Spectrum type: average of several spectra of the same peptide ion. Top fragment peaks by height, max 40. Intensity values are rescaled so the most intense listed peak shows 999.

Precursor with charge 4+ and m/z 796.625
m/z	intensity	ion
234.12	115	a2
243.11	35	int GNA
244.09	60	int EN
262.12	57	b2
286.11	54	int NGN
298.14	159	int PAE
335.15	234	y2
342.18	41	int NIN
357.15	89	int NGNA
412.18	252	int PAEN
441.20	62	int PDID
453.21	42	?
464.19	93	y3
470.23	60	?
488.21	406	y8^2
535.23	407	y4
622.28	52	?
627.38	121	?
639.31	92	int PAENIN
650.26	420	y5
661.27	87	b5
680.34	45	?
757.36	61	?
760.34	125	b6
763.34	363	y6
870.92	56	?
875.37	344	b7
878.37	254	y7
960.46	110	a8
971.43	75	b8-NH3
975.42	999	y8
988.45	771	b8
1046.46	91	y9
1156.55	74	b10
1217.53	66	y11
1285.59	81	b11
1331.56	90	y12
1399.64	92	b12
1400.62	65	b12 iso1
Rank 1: NFFDHVDIPAENINLLNGNAPDIDAEC(+57.02)R [near certain]
Monoisotopic mass: 3182.4727 Da
Share of listed intensity explained: 93%
Residues the ladder does not order: N1-F2, F3-H5, P9-A10, I13-L16, G18-N19, C27-R28

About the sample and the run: The sample is from Escherichia coli. Acquired with HCD fragmentation.